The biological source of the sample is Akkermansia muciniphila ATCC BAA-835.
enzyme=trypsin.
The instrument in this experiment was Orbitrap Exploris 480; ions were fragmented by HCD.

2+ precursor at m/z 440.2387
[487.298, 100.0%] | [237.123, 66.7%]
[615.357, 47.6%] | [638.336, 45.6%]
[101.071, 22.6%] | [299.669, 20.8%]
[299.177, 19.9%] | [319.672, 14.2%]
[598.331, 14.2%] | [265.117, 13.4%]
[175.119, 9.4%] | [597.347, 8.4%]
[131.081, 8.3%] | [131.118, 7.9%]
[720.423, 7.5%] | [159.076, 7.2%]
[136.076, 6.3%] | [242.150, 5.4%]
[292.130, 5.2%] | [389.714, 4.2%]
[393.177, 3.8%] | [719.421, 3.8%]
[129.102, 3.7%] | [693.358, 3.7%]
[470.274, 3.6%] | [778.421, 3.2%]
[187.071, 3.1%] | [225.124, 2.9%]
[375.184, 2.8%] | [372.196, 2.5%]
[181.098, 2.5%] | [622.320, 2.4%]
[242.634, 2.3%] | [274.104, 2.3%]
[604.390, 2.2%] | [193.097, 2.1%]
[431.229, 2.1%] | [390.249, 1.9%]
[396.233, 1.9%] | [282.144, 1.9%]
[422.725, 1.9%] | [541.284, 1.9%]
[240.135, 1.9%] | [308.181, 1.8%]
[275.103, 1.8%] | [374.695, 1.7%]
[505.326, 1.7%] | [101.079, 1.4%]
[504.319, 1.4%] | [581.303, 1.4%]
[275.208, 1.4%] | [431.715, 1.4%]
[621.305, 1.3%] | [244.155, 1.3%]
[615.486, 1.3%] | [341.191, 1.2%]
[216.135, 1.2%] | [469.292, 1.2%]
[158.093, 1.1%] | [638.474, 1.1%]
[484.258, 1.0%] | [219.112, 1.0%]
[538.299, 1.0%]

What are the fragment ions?
101.07 [Q immonium], 136.08 [Y immonium], 158.09 [y1-NH3], 175.12 [y1], 216.14 [internal SK], 237.12 [a2], 244.16 [y4²⁺], 265.12 [b2], 292.13 [internal YQ], 299.18 [y5-H2O²⁺], 299.67 [y5-NH3²⁺], 308.18 [y5²⁺], 389.71 [y6²⁺], 390.25 [y3], 393.18 [b3], 431.23 [precursor-H2O²⁺], 469.29 [y4-H2O], 470.27 [y4-NH3], 487.30 [y4], 597.35 [y5-H2O], 598.33 [y5-NH3], 615.36 [y5], 778.42 [y6]

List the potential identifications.
TYQPSKR
P(correct): 0.99

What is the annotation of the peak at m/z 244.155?
That peak, m/z 244.155, is y4²⁺: the last 4 residues (PSKR), charge 2+.